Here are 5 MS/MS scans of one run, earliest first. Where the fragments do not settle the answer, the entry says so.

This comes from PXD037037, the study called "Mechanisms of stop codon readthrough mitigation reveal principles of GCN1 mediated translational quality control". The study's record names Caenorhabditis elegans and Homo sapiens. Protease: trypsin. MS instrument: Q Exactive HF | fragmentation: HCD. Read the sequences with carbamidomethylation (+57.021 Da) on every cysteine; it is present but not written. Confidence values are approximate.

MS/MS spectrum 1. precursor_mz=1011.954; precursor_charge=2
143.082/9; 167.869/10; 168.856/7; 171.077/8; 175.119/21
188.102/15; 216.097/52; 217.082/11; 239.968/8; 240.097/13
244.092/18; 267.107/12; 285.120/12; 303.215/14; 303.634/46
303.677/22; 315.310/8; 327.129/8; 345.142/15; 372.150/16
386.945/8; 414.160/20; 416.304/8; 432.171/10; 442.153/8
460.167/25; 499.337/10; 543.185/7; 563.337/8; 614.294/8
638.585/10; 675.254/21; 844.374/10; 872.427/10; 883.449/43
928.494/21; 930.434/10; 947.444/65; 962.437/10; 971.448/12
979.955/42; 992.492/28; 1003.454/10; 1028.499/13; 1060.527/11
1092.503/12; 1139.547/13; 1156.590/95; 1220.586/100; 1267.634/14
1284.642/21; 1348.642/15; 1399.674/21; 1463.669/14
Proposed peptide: NTSEQDQPMGGWEM(+15.99)IRK (98%)
Calculated mass: 2021.8935 Da
Protein's organism: Homo sapiens
Observed mass: 2021.893 Da
Annotation:
y2 303.215
y4 563.337
y8 992.492
y10 1220.586
y11 1348.642
y12 1463.669
b2 216.097
b4 432.171
b6 675.254
y4-CH4SO 499.337
y8-CH4SO 928.494
y10-CH4SO 1156.590
y11-CH4SO 1284.642
y12-CH4SO 1399.674
b3-H2O 285.120
b4-H2O 414.160
a2 188.102
parent-CH4SO 2+ 979.955
int SEQ-H2O 327.129
int SEQ 345.142
int QDQ 372.150
int SEQD 460.167

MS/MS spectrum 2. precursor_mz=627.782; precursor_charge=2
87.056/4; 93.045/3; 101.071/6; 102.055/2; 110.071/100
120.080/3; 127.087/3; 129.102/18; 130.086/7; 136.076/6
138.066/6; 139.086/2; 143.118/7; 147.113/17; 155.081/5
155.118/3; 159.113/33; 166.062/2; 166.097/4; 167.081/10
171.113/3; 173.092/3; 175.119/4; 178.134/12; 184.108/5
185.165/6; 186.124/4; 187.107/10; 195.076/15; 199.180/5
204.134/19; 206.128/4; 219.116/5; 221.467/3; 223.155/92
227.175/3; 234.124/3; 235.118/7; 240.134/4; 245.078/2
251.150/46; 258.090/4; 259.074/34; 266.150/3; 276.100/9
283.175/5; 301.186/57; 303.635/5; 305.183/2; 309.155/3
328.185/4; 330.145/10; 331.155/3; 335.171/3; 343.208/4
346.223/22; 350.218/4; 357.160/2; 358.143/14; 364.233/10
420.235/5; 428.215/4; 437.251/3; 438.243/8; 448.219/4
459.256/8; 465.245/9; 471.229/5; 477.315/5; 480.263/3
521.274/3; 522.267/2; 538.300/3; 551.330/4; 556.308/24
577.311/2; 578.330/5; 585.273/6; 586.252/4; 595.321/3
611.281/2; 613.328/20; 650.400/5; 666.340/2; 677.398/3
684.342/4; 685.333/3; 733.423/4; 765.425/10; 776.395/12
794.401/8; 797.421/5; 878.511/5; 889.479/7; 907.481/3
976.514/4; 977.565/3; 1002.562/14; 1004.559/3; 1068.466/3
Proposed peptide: no confident match
Observed mass: 1253.549 Da
Seems to contain ions of: HILLYGPPGTGK, charge 2, m/z 626.86; its peaks: y1 147.113, y2 204.134, b2 251.150, y3 305.183, b3 364.233, y5 459.256, b4 477.315, y6 556.308, y7 613.328, y8 776.395, y9 889.479, y10 1002.562

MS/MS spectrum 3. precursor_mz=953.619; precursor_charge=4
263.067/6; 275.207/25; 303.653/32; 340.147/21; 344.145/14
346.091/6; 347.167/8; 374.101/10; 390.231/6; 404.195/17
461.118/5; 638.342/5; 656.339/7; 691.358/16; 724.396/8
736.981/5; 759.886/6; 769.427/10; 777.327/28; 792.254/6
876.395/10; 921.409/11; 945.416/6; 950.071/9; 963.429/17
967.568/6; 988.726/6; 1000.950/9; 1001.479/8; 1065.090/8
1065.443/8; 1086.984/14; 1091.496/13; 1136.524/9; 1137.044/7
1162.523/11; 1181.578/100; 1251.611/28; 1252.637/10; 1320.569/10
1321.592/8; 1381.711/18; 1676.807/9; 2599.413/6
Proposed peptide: DLDEM(+15.99)DDDDDDDDVGDHDDDHPGMEVVLHEDKK (90%)
Calculated mass: 3810.4541 Da
Protein's organism: Homo sapiens
Observed mass: 3810.447 Da
Annotation:
y2 275.207
y3 390.231
y5 656.339
y6 769.427
y8 967.568
y12 1381.711
y12 2+ 691.358
y13 2+ 759.886
y17 2+ 1000.950
y19 2+ 1086.984
y20 2+ 1136.524
b3 344.145

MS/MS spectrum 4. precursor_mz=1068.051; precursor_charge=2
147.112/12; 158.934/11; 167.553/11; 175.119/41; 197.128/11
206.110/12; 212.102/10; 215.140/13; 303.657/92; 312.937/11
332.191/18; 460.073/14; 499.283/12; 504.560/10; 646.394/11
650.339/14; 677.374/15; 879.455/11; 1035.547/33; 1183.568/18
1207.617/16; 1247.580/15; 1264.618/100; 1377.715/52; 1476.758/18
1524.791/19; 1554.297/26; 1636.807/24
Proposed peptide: GITNLCVIGGDGSLTGANLFR (70%); alternatively GITNLCVIGGDGSLTGANIFR (20%)
I/L variants: identical fragment masses.
Observed mass: 2134.087 Da
Annotation (first sequence):
y1 175.119
y6 677.374
y10 1035.547
y12 1207.617
y13 1264.618
y14 1377.715
y15 1476.758
y16 1636.807
b5 499.283
y13-NH3 1247.580
int IT-H2O 197.128
int IT 215.140

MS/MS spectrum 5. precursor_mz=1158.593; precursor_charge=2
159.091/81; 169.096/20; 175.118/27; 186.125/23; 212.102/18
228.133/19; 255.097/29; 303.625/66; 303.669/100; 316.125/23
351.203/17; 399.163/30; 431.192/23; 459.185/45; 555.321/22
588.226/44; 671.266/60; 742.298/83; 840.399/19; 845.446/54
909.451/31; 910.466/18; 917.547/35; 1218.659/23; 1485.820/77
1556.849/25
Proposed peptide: (+42.01)-TEWETAAPAVAETPDIKLFGK (90%)
Calculated mass: 2315.1685 Da
Protein's organism: Homo sapiens
Observed mass: 2315.171 Da
Annotation:
y3 351.203
y8 917.547
y11 1218.659
y14 1485.820
y15 1556.849
b3 459.185
b4 588.226
b2-H2O 255.097
b5-H2O 671.266
b6-H2O 742.298
a3 431.192
int AP 169.096
int EW 316.125
immonium W 159.091